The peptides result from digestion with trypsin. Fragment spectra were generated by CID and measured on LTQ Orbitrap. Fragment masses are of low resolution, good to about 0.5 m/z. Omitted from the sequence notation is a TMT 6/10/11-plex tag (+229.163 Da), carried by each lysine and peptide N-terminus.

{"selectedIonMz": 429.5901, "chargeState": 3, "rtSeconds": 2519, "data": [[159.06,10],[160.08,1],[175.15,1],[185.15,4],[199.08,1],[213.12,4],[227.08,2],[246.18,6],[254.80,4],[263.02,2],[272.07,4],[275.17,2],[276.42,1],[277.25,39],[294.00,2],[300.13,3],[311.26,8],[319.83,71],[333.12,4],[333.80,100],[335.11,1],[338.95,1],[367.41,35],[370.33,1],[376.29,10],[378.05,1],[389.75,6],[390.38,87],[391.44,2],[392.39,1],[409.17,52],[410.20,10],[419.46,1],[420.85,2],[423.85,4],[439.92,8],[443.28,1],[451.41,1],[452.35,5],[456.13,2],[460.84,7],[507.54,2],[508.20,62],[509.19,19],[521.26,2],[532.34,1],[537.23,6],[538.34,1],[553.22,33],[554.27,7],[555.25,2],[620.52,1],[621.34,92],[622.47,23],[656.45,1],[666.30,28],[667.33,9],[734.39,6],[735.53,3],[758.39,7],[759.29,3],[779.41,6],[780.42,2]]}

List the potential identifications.
1) HWLLVYAR (very high)

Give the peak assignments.
* 333.80 = b3^2+
* 621.34 = y5
* 390.38 = b4^2+
* 508.20 = y4
* 409.17 = y3
* 277.25 = b2^2+
* 553.22 = b2
* 666.30 = b3
* 622.47 = y5 M+1
* 509.19 = y4 M+1
* 159.06 = immonium W
* 410.20 = y3 M+1
* 667.33 = b3 M+1
* 439.92 = b5^2+
* 311.26 = y5^2+
* 460.84 = y7^2+
* 554.27 = b2 M+1
* 779.41 = b4
* 246.18 = y2
* 734.39 = y6
* 254.80 = y4^2+
* 735.53 = y6 M+1
* 780.42 = b4 M+1

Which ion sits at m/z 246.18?
m/z 246.18 is identified as y2, representing the last 2 residues (AR), charge 1+.

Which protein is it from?
Protein HIRA (HIRA, P54198), residues 937 to 944.

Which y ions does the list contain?
y2, y3, y4, y5, y6 and y7.

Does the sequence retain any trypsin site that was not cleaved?
Missed sites: 0.